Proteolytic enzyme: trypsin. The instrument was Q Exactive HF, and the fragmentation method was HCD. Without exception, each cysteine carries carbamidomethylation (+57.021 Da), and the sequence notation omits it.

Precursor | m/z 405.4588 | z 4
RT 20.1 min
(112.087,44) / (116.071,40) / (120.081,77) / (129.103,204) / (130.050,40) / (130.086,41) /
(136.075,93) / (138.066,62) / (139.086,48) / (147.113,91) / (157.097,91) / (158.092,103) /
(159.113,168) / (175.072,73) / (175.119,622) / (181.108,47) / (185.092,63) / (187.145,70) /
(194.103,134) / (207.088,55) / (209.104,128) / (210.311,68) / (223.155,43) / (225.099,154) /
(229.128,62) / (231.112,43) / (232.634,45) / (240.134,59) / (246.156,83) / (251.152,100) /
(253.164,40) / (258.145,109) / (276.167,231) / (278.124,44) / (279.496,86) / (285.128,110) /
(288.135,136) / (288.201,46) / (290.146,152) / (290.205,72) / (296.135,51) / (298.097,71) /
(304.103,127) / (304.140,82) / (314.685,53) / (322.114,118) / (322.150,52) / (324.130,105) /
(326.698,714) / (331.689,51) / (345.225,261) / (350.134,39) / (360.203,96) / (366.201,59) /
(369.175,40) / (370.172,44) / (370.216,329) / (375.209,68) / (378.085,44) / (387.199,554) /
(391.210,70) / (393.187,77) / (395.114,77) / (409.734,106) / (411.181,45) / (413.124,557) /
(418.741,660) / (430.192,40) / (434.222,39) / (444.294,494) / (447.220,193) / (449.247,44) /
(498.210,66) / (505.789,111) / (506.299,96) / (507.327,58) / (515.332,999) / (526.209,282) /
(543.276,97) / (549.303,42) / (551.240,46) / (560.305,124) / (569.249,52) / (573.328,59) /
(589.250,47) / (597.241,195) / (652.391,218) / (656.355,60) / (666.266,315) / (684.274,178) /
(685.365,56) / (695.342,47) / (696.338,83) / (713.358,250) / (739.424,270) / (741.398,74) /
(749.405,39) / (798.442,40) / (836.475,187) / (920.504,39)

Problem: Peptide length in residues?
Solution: Residues: 15.

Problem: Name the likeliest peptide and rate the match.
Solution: DCHLASVPSHAVVAR (confidence 99%)

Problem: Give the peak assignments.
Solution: 175.119 y1+; 246.156 y2+; 345.225 y3+; 444.294 y4+; 515.332 y5+; 652.391 y6+; 326.698 y6++; 739.424 y7+; 370.216 y7++; 836.475 y8+; 418.741 y8++; 279.496 y8+++; 413.124 b3+; 526.209 b4+; 597.241 b5+; 684.274 b6+; 158.092 y1-NH3+; 229.128 y2-NH3+; 409.734 y8-H2O++; 395.114 b3-H2O+; 666.266 b6-H2O+; 498.210 a4+; 569.249 a5+; 157.097 internal-PS-CO; 181.108 internal-HA-CO; 185.092 internal-PS; 207.088 internal-SH-H2O; 209.104 internal-HA; 223.155 internal-HL-CO; 225.099 internal-SH; 240.134 internal-ASV-H2O; 251.152 internal-HL; 258.145 internal-ASV; 278.124 internal-SHA-H2O; 296.135 internal-SHA; 298.097 internal-CH; 304.140 internal-PSH-H2O; 322.150 internal-PSH; 393.187 internal-PSHA; 411.181 internal-CHL; 112.087 Imm-R-NH3
Apparently also in the isolation window: GDKELLIGNEK/3 at m/z 405.89, with 147.113 y1+; 430.192 b4+; 447.220 y4+; 543.276 b5+; 560.305 y5+